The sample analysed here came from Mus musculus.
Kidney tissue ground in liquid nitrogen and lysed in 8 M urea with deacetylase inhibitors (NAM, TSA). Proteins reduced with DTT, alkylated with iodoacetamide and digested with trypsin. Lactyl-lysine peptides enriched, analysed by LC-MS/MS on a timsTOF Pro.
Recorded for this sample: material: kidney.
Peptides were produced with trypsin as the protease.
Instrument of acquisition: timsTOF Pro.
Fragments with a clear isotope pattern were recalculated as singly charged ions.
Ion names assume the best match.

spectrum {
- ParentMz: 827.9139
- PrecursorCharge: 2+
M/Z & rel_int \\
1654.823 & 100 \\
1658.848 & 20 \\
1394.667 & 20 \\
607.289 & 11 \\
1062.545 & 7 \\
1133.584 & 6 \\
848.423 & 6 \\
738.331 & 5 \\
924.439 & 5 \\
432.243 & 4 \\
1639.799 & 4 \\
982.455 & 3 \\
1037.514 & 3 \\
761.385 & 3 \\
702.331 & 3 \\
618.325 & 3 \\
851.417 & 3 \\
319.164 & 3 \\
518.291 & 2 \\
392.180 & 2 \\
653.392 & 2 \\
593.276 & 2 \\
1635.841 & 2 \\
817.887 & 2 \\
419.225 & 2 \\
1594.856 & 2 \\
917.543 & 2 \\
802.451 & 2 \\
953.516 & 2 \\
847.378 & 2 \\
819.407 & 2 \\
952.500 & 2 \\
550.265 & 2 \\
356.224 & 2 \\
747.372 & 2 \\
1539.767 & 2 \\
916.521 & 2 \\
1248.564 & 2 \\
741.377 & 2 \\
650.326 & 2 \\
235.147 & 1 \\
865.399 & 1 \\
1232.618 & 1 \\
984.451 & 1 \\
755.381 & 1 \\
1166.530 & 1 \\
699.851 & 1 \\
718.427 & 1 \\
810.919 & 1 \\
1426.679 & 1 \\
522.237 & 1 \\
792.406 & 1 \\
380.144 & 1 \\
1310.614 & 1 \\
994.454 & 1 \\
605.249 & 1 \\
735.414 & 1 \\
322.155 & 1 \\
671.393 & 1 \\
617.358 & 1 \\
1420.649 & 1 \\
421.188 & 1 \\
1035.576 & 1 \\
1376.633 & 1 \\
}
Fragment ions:
319.164  y3
421.188  b3
432.243  y4
522.237  b4
593.276  b5
618.325  y5
747.372  y6
819.407  precursor-NH3^2
848.423  y7
1037.514  b8
1062.545  y8
1133.584  y9
1376.633  y11-H2O
1394.667  y11
1654.823  precursor
ID: FIC(cam)TAK(hib)TEWLDGK
ID confidence: 90%
Formula: C75H115N17O23S
Calculated monoisotopic mass: 1653.8072 Da
Matched intensity: 58%
Bonds covered: 9 of 12
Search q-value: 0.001
Taxon: Mus musculus
Stretches of unproven order: F1-I2, D11-K13